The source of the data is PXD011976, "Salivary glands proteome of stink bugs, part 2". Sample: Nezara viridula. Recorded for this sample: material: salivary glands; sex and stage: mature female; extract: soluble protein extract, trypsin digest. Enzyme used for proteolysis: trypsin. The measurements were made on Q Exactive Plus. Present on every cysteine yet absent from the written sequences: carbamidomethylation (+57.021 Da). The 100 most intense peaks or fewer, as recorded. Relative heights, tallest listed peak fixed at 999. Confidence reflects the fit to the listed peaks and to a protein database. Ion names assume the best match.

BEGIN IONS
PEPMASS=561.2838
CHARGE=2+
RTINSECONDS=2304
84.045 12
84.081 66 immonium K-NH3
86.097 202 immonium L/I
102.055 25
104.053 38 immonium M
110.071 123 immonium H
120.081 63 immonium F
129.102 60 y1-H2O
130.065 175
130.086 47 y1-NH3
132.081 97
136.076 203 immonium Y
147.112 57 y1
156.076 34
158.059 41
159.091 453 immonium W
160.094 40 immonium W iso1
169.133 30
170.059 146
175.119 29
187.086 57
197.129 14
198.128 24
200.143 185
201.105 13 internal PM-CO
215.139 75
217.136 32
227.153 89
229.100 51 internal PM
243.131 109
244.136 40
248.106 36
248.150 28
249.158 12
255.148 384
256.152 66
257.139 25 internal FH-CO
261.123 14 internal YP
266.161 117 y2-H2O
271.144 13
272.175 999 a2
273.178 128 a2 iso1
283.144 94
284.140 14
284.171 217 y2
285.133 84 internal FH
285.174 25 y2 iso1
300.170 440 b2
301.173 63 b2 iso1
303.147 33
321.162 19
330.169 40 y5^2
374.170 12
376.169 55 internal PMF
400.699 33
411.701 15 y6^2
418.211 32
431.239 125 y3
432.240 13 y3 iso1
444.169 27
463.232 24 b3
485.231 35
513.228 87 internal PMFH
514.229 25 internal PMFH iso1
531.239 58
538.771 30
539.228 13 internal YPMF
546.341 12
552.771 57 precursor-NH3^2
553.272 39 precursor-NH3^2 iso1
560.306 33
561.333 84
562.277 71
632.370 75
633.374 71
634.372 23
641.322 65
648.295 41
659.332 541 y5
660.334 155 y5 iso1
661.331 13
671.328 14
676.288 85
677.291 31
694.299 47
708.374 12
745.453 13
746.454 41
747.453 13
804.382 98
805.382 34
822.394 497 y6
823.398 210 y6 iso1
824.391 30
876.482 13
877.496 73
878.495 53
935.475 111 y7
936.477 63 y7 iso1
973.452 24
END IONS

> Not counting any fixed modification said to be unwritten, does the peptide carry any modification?
No reportable modification.

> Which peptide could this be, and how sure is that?
  WLYPMFHK 0.99

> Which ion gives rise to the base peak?
That peak, m/z 272.175, is a2: the first 2 residues (WL), charge 1+, minus CO.

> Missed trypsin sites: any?
Zero missed sites.

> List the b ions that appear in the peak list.
b2 and b3.